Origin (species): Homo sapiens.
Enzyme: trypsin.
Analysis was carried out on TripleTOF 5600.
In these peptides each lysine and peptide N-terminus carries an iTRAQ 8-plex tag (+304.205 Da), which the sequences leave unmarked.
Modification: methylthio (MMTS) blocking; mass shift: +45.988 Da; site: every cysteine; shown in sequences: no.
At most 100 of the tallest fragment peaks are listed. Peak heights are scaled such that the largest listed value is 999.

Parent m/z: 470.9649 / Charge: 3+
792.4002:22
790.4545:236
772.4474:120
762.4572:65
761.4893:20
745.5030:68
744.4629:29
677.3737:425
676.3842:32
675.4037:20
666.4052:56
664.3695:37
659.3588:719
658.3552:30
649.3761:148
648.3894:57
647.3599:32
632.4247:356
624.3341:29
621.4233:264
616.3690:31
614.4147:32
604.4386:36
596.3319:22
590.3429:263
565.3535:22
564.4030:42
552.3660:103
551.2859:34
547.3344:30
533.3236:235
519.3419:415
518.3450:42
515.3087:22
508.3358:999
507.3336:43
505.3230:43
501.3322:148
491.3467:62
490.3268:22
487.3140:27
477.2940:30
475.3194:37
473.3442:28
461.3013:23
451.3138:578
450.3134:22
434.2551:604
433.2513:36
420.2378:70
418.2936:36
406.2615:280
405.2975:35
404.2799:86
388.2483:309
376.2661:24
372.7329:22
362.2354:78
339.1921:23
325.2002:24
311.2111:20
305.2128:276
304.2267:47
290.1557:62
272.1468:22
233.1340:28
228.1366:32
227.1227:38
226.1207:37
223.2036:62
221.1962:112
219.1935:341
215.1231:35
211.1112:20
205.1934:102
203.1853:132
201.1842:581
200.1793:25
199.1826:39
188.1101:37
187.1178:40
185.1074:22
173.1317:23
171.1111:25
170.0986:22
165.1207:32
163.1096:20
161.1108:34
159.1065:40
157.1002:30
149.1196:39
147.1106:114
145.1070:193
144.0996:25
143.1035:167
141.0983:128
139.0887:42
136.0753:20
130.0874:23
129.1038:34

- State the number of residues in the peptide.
  The peptide is 8 residues long.

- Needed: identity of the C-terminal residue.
  Lysine [K].

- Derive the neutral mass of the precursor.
  The neutral mass is 1409.873 Da, from (m/z − 1.00728) × 3.

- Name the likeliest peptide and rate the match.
  EVGSIIGK
Est. probability: 99%
Next best: none

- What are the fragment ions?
  508.3358 → y(2)
659.3588 → b(4)-H2O
434.2551 → b(1)
451.3138 → y(1)
677.3737 → b(4)
406.2615 → a(1)
305.2128 → intact tag
621.4233 → y(3)
590.3429 → b(3)
790.4545 → b(5)
533.3236 → b(2)
649.3761 → a(4)
772.4474 → b(5)-H2O
762.4572 → a(5)
505.3230 → a(2)
171.1111 → IG internal
515.3087 → b(2)-H2O
490.3268 → y(2)-H2O
311.2111 → y(3)^2+

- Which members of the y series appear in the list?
  y1, y2 and y3.

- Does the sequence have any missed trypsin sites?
  None.